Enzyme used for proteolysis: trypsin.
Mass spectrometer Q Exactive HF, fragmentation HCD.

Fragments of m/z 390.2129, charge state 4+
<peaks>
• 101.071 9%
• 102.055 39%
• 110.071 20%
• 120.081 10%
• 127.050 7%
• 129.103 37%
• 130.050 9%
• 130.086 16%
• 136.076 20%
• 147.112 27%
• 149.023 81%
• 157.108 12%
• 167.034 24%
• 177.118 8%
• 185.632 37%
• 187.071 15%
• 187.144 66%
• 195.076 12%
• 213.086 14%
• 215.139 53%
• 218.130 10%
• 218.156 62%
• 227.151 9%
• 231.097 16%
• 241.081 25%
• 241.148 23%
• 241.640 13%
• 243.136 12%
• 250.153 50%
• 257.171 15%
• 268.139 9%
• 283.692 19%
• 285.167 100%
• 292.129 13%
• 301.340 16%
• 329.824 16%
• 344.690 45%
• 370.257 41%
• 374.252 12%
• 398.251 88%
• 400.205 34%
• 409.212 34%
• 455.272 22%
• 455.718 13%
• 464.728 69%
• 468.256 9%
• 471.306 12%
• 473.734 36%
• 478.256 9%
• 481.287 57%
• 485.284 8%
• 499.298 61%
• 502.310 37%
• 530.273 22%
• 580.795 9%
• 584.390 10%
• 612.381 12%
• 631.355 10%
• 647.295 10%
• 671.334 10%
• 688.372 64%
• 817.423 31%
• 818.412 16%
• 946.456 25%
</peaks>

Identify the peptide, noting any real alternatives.
#1 RQITIEEGEQRAK: near certain

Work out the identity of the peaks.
{"Q immonium": 101.071, "E immonium": 102.055, "y1-H2O": 129.103, "y1-NH3": 130.086, "y1": 147.112, "int(EG)": 187.071, "int(IT-CO)": 187.144, "int(IT)": 215.139, "b4-H2O²⁺": 241.148, "b4-NH3²⁺": 241.640, "int(IE)": 243.136, "b4²⁺": 250.153, "a2": 257.171, "b2-NH3": 268.139, "b2": 285.167, "y6²⁺": 344.690, "a3": 370.257, "y3": 374.252, "b3": 398.251, "y7-H2O²⁺": 400.205, "y7²⁺": 409.212, "y8-H2O²⁺": 464.728, "a4": 471.306, "y8²⁺": 473.734, "b4-H2O": 481.287, "y4-NH3": 485.284, "b4": 499.298, "y4": 502.310, "y9²⁺": 530.273, "y10²⁺": 580.795, "a5": 584.390, "b5": 612.381, "y5": 631.355, "y6": 688.372, "y7": 817.423, "y8": 946.456}

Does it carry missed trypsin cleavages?
The number of missed sites is 2: after R1 and R11.

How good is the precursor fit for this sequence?
Calculated m/z 390.2140 implies an error of -2.9 ppm.

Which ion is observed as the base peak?
For m/z 285.167, the assignment is b2: the first 2 residues (RQ), charge 1+.